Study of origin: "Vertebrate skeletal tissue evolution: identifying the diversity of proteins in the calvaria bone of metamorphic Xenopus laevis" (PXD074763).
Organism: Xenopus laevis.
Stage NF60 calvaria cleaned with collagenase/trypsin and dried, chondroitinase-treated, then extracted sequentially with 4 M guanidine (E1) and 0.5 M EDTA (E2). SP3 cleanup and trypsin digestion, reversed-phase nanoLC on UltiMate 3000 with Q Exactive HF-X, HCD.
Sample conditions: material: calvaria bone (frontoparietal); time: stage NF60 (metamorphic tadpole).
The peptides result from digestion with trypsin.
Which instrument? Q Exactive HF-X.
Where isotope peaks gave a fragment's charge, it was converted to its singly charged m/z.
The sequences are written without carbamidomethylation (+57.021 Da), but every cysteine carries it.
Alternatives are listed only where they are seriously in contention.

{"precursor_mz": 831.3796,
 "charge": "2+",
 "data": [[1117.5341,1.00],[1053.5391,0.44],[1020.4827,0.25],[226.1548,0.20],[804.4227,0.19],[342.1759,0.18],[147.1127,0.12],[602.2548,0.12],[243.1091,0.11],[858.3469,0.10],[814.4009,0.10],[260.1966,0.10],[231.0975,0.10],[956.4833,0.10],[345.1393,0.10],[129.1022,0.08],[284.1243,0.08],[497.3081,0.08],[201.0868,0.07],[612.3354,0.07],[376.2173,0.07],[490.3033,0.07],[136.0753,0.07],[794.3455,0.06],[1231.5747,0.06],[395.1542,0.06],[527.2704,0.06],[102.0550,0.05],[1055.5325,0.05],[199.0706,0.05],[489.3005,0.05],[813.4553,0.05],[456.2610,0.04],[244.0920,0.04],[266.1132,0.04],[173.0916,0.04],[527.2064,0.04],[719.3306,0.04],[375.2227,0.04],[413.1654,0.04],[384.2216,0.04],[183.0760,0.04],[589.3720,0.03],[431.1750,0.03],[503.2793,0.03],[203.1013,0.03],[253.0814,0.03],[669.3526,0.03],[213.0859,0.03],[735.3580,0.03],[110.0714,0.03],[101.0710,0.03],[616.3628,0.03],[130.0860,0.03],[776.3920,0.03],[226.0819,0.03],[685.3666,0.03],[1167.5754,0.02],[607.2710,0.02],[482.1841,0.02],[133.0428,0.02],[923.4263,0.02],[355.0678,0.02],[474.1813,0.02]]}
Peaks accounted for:
147.1127,y(1)
260.1966,y(2)
375.2227,y(3)
503.2793,y(4)
616.3628,y(5)
776.3920,y(6)
923.4263,y(7)
1020.4827,y(8)
1117.5341,y(9)
1231.5747,y(10)
201.0868,b(2)
431.1750,b(4)
129.1022,y(1)-H2O
130.0860,y(1)-NH3
956.4833,y(8)-CH4SO
1053.5391,y(9)-CH4SO
1167.5754,y(10)-CH4SO
183.0760,b(2)-H2O
284.1243,b(3)-H2O
413.1654,b(4)-H2O
527.2064,b(5)-H2O
102.0550,a(1)
173.0916,a(2)
345.1393,internal-TEN
101.0710,imm Q
133.0428,imm C(cam)
Leading candidate: EATENPPM(ox)CLQDIK
Chance of being right: 0.99
Modifications: oxidation on M8; Elemental formula: C68H112N18O26S2; Monoisotopic mass: 1660.7437 Da; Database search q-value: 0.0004; Residues whose order the peaks leave open: E1-A2, T3-E4